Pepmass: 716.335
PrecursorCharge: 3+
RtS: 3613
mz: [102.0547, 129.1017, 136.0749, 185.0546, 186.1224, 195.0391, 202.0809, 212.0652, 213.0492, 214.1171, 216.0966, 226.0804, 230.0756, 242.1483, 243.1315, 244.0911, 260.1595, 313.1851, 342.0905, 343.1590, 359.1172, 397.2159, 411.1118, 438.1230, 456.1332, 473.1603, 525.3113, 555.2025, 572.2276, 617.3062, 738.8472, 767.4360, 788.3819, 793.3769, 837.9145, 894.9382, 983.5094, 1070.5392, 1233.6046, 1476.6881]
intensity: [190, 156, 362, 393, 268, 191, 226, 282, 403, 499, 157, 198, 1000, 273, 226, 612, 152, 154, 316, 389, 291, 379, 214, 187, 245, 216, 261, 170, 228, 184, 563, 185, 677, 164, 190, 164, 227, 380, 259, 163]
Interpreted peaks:
m/z 230.0756: b2+
m/z 788.3819: y13++
m/z 244.0911: internal-NE
m/z 738.8472: y12++
m/z 214.1171: internal-NV
m/z 213.0492: b2-NH3+
m/z 343.1590: internal-ENV
m/z 1070.5392: y9+
m/z 397.2159: y3+
m/z 136.0749: imm(Y)
m/z 342.0905: b3-NH3+
m/z 359.1172: b3+
m/z 212.0652: b2-H2O+
m/z 242.1483: y2-H2O+
m/z 186.1224: internal-NV-CO
m/z 525.3113: y4+
m/z 1233.6046: y10+
m/z 456.1332: b4-NH3+
m/z 572.2276: b5+
m/z 983.5094: y8+
m/z 202.0809: a2+
m/z 243.1315: y2-NH3+
m/z 473.1603: b4+
m/z 226.0804: internal-NE-H2O
m/z 102.0547: imm(E)
m/z 837.9145: y14++
m/z 767.4360: y6+
m/z 617.3062: y10++
m/z 555.2025: b5-NH3+
m/z 894.9382: y15++
m/z 1476.6881: y12+
m/z 216.0966: internal-NE-CO
m/z 313.1851: internal-NVV
m/z 260.1595: y2+
Possible identities:
- DNENVVNEYSSELEKHQL (99%)
Mods: none
Source protein: Fibrinogen beta chain (FGB, P02675)
Residues whose order the peaks leave open: D1-N2, N7-E8, S11-E12, L13-E14, Q17-L18

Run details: The sample was sourced from Homo sapiens. The sample: material: ejaculated spermatozoa. Ions fragmented via HCD.